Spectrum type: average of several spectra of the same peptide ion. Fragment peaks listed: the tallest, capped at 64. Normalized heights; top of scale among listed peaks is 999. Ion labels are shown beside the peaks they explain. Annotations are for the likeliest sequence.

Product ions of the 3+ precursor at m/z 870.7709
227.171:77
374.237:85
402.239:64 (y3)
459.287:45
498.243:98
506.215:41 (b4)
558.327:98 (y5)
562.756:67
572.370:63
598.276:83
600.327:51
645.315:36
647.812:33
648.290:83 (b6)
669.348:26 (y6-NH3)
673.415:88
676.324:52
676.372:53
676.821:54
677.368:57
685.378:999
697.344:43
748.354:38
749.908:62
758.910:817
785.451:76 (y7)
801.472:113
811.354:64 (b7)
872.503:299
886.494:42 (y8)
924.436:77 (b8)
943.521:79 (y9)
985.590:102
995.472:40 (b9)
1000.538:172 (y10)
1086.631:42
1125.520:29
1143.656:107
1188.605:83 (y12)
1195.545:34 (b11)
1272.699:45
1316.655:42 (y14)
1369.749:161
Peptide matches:
  TFQEAAYLAEAVGAGMGGTVQGVLNR, probability 99%
Mods: none
Elemental formula: C113H180N32O37S
Calculated mass: 2609.2908 Da
Bonds covered: 14 of 25

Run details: Sample source (organism): Zea mays. Fragmentation was done with CID.